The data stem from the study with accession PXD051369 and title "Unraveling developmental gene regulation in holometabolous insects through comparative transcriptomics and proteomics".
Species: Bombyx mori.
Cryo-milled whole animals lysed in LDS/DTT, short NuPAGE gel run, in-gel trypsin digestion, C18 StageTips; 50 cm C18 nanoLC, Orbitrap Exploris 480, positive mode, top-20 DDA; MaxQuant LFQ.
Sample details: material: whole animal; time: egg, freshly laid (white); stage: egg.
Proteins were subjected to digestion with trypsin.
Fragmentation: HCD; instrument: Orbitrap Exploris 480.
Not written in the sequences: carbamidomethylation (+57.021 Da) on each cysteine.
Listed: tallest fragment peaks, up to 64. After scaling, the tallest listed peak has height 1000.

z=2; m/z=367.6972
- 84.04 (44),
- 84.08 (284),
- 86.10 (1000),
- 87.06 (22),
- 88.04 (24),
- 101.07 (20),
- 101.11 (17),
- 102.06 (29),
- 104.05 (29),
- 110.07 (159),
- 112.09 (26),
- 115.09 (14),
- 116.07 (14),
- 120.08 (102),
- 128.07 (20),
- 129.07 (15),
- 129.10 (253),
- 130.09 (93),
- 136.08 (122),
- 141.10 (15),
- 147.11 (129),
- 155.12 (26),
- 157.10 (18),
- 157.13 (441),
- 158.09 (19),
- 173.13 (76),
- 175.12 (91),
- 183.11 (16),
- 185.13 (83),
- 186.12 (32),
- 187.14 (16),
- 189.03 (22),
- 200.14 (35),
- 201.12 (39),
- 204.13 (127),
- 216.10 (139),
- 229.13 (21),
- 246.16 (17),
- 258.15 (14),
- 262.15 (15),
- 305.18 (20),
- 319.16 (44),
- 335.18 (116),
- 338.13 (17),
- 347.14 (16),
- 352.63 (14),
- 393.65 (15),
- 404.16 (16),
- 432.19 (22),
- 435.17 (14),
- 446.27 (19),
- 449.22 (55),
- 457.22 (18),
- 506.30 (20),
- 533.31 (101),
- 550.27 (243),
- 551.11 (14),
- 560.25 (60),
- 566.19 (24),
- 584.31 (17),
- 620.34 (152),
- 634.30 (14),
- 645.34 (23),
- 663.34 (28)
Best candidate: ALTNMGK
Assignment confidence: firm, 99%
Chemical formula: C30H55N9O10S | Bonds covered: 5 of 6 | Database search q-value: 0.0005 | Protein: acid phosphatase (101745576, A0A8R2AJB4) | Residues: 81-87 | Organism: Bombyx mori | Residues the ladder does not order: A1-L2
Labelled peaks: 84.08 imm K-NH3, 86.10 imm L/I, 87.06 imm N, 101.11 imm K, 104.05 imm M, 129.10 y1-H2O, 130.09 y1-NH3, 147.11 y1, 157.13 a2, 185.13 b2, 186.12 y2-H2O, 204.13 y2, 216.10 int(TN), 335.18 y3, 347.14 int(TNM), 404.16 int(TNMG), 432.19 y4-NH3, 449.22 y4, 550.27 y5, 645.34 y6-H2O